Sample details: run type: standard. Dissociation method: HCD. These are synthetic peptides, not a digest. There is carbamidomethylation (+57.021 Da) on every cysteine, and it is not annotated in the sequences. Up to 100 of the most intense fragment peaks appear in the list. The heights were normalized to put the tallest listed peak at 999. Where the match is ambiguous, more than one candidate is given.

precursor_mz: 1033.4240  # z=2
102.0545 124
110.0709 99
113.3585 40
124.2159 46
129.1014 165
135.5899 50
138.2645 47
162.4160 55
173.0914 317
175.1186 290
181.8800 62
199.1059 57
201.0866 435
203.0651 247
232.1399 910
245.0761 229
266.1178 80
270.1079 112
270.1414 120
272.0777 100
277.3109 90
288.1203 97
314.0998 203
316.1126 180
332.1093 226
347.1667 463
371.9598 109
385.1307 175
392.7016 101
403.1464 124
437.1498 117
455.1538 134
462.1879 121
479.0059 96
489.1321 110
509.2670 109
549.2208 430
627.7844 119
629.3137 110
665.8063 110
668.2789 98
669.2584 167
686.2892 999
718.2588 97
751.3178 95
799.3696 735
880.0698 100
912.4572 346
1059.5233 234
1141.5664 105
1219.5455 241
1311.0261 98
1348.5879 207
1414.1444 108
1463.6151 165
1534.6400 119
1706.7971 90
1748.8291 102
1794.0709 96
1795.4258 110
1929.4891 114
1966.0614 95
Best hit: AESDEADECFLIHSDDGR
Probability: 99%
Modified residues: only the fixed ones; Formula: C83H124N24O36S; Precursor mass error: +0.2 ppm; Matched intensity: 75%; Bonds covered: 16 of 17; Neutral mass: 2064.833 Da; Residues whose order the peaks leave open: A1-E2
Peak labels: 102.0545: imm E; 110.0709: imm H; 173.0914: a2+; 175.1186: y1+; 201.0866: b2+; 203.0651: int(SD); 232.1399: y2+; 245.0761: int(DE); 270.1079: b3-H2O+; 288.1203: b3+; 314.0998: int(ESD-H2O); 316.1126: int(DEA); 332.1093: int(ESD); 347.1667: y3+; 385.1307: b4-H2O+; 403.1464: b4+; 437.1498: int(ECF); 455.1538: int(HSDD); 462.1879: y4+; 549.2208: y5+; 665.8063: y11-H2O++; 668.2789: y6-H2O+; 669.2584: y6-NH3+; 686.2892: y6+; 718.2588: b7+; 799.3696: y7+; 912.4572: y8+; 1059.5233: y9+; 1219.5455: y10+; 1348.5879: y11+; 1463.6151: y12+; 1534.6400: y13+